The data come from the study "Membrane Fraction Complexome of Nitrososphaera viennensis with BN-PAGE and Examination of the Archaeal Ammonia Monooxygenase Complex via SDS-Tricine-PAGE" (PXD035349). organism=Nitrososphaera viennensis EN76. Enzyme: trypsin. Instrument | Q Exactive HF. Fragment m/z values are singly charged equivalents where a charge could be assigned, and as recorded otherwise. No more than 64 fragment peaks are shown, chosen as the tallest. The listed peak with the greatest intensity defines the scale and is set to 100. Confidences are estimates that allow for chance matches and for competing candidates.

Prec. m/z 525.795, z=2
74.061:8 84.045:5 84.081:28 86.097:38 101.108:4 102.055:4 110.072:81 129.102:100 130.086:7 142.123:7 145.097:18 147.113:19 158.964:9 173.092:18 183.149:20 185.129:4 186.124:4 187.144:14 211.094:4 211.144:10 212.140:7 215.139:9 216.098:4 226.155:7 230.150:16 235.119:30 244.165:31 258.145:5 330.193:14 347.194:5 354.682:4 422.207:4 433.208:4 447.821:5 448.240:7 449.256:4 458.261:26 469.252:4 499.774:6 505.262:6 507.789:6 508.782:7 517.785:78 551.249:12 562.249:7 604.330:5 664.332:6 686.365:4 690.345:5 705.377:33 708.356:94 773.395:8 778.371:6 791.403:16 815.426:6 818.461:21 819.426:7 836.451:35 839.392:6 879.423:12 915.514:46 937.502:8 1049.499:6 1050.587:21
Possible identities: {"LTKPYTAEK": 0.99}
Modified residues: none; Monoisotopic mass: 1049.5757 Da; Intensity explained: 42%; Backbone bonds with an ion: 6 of 8; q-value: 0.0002; Neutral mass: 1049.575 Da; Order not fixed by the main ion series: P4-Y5, A7-E8
Peak labels:
  74.06 immonium T
  84.05 immonium E-H2O
  84.08 immonium K-NH3
  86.10 immonium L/I
  101.11 immonium K
  102.06 immonium E
  129.10 y_1-H2O
  130.09 y_1-NH3
  147.11 y_1
  187.14 a_2
  215.14 b_2
  258.15 y_2-H2O
  347.19 y_3
  354.68 y_6^2
  433.21 PYTA internal
  448.24 y_4
  469.25 y_8^2
  562.25 PYTAE internal
  690.35 y_6-H2O
  708.36 y_6
  819.43 y_7-NH3
  836.45 y_7
  937.50 y_8
  1050.59 prec